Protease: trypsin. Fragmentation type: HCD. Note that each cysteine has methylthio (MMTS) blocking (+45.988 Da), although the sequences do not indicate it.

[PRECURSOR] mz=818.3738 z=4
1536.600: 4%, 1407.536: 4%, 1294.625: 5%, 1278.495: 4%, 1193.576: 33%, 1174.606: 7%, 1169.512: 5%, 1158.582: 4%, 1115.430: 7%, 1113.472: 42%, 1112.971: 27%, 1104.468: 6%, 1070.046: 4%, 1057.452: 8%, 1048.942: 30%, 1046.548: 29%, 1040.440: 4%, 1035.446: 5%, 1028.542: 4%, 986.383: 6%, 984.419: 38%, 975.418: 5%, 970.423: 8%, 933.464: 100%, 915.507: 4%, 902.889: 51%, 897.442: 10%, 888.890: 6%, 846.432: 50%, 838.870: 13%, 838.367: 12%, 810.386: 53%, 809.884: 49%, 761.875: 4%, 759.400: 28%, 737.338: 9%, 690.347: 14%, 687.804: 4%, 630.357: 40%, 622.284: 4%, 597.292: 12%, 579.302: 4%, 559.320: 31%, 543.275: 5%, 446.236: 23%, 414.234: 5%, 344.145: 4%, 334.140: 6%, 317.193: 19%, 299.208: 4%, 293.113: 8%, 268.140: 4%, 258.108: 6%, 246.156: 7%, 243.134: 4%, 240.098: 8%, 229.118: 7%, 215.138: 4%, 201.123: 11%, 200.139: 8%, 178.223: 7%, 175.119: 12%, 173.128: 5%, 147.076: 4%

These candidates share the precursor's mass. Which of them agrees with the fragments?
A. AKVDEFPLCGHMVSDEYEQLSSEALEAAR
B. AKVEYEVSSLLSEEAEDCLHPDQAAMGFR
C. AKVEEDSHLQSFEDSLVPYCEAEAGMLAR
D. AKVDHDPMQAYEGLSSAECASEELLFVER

A - AKVDEFPLCGHMVSDEYEQLSSEALEAAR. Count of matched b and y ions: 25 for A, 3 for B, 4 for C and 4 for D.

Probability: 99%
Peak annotations:
173.13 → internal LS-CO
175.12 → y1
200.14 → b2
201.12 → internal LS
215.14 → internal LE-CO
240.10 → internal EQ-H2O
243.13 → internal LE
246.16 → y2
258.11 → internal EQ
293.11 → internal EY
299.21 → b3
317.19 → y3
344.15 → internal VDE
414.23 → b4
446.24 → y4
543.28 → b5
559.32 → y5
622.28 → b11 2+
630.36 → y6
687.80 → b12 2+
690.35 → b6
737.34 → b13 2+
759.40 → y7
838.37 → b15 2+
838.87 → b15 2+ 13C
846.43 → y8
902.89 → b16 2+
933.46 → y9
975.42 → b17-H2O 2+
984.42 → b17 2+
1028.54 → y10-H2O
1046.55 → y10
1048.94 → b18 2+
1104.47 → b19-NH3 2+
1112.97 → b19 2+
1113.47 → b19 2+ 13C
1169.51 → b20 2+
1174.61 → y11